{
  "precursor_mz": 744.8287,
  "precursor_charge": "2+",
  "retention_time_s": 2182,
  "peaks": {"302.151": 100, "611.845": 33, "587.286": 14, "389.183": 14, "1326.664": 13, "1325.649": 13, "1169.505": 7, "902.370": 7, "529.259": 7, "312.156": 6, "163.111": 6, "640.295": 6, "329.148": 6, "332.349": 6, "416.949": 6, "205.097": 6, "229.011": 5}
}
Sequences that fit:
  ESIQAEDEPTSPW [90%]
Modified residues: none
Precursor error: +0.8 ppm
Intensity explained: 68%
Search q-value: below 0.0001
Protein: ATP-binding protein (FEAC_07720, A0A0D8FVM5)
Position in protein: 415-427
Observed mass: 1487.643 Da
Residues whose order the peaks leave open: E1-A5, E6-E8, P9-T10
What each peak is: 205.097 -> y1, 302.151 -> y2, 389.183 -> y3, 587.286 -> y5, 529.259 -> b5, 902.370 -> b8, 312.156 -> b3-H2O, 640.295 -> b6-H2O, 1169.505 -> b11-H2O, 329.148 -> int(QAE)

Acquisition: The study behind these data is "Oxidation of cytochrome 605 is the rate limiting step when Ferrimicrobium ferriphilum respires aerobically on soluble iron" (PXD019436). The sample under study is from Ferrimicrobium acidiphilum DSM 19497. Conditions of this sample: strain: DSM 19497; material: cells. Digestion was done with trypsin. The instrument was Orbitrap Fusion, and the fragmentation method was HCD.